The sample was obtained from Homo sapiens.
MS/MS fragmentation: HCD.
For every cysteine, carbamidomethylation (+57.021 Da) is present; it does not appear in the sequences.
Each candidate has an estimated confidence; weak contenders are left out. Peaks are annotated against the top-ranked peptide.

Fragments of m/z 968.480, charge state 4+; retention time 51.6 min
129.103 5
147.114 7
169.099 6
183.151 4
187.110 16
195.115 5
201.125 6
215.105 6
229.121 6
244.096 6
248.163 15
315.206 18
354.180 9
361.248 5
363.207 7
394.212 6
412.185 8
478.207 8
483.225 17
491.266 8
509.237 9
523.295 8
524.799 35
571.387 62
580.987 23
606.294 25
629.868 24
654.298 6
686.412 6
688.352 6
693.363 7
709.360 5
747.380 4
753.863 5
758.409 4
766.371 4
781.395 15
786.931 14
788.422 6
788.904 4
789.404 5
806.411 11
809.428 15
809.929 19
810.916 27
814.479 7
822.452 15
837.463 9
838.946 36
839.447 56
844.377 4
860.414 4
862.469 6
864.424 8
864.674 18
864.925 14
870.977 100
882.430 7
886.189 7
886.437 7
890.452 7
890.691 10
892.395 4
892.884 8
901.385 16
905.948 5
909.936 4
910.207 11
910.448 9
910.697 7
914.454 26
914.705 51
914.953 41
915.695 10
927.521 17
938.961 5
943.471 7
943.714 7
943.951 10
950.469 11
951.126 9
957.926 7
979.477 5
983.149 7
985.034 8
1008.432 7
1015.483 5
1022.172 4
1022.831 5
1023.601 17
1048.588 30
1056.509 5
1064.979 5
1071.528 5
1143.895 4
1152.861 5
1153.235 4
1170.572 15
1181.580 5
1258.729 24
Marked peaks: y1-H2O = 129.103 | y1 = 147.114 | y2 = 248.163 | int(PAGQ) = 354.180 | y3 = 361.248 | int(PPPA) = 363.207 | int(PPAQ) = 394.212 | int(PAQD) = 412.185 | int(PHQD) = 478.207 | int(PAGQE) = 483.225 | int(PPPAQ) = 491.266 | int(PPAQD) = 509.237 | y9(2+) = 524.799 | y5 = 571.387 | y16(3+) = 580.987 | int(PPPAQD) = 606.294 | y11(2+) = 629.868 | y6 = 686.412 | int(PLPHQD) = 688.352 | y14(2+) = 786.931 | y7 = 814.479 | y15(2+) = 822.452 | y16-NH3(2+) = 862.469 | y16(2+) = 870.977 | y24(3+) = 890.452 | y17(2+) = 927.521 | y34(4+) = 943.714 | y18(2+) = 985.034 | y9 = 1048.588 | y11 = 1258.729
Candidate: VPPCQ(+0.98)EPPPAQDLSPCQDLPAGQEPLPHQDPLLTK, probability 0.30 or VPPCQEPPPAQ(+0.98)DLSPCQDLPAGQEPLPHQDPLLTK, probability 0.25 or VPPCQEPPPAQDLSPCQ(+0.98)DLPAGQEPLPHQDPLLTK, probability 0.20 or VPPCQEPPPAQDLSPCQDLPAGQEPLPHQDPLLTK at M+1, probability 0.15
From protein: Regulator of G-protein signaling 3 (RGS3, P49796)
Protein's organism: Homo sapiens
Precursor neutral mass: 3869.891 Da